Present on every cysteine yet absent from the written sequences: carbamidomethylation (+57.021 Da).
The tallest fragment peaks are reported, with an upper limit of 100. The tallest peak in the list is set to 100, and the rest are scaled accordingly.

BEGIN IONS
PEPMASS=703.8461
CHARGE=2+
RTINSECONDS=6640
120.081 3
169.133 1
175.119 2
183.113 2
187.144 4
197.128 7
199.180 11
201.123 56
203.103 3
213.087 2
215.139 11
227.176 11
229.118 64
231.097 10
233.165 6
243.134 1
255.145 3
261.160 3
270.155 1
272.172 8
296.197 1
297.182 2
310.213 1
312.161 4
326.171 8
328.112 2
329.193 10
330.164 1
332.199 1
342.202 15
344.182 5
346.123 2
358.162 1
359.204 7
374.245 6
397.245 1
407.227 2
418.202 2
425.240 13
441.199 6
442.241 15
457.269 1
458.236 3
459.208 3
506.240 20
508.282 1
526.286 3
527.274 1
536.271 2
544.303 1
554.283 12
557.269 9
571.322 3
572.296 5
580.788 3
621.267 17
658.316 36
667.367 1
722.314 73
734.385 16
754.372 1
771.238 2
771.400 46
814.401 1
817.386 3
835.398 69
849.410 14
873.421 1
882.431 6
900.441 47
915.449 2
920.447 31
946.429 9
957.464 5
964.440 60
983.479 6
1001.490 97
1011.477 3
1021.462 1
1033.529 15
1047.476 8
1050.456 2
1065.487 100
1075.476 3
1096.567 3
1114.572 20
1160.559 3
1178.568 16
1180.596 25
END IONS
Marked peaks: y1 +R 175.12, y2 +P 272.17, y3 +S 359.20, y4 +M(+15.99) 506.24, y5 +D 621.27, y6 +T 722.31, y7 +I 835.40, y7^2 418.20, y8 +E 964.44, y9 +T 1065.49, y10 +L 1178.57, b2 +DL 229.12, b3 +L 342.20, b5 +TE 572.30, y2-NH3 255.15, y4-CH4SO 442.24, y5-CH4SO 557.27, y6-CH4SO 658.32, y7-CH4SO 771.40, y7-H2O 817.39, y8-CH4SO 900.44, y8-H2O 946.43, y9-CH4SO 1001.49, y9-H2O 1047.48, y10-CH4SO 1114.57, y10-H2O 1160.56, y10-H2O^2 580.79, b4-H2O 425.24, b5-H2O 554.28, b6-H2O 667.37, a2 201.12, internal-LT-CO 187.14, internal-LT-H2O 197.13, internal-LL-CO 199.18, internal-TE-CO 203.10, internal-TE-H2O 213.09, internal-LT 215.14, internal-LL 227.18, internal-TE 231.10, internal-EI 243.13, internal-LTE-H2O 326.17, internal-ITD 330.16, internal-LTE 344.18, internal-LLTE 457.27, internal-EITD 459.21
Candidates:
#1 DLLTEITDM(+15.99)SPR, probability 0.99
Mods: oxidation on M9; Theoretical neutral mass: 1405.6759 Da; Share of listed intensity explained: 82%; Backbone bonds with an ion: 10 of 11; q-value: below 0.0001; Residues the ladder does not order: D1-L2

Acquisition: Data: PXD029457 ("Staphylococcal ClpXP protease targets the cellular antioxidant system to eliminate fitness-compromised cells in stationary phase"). The sample under study is from Staphylococcus aureus. The peptides come from proteins digested with trypsin. The mass spectrometer was Orbitrap Fusion Lumos.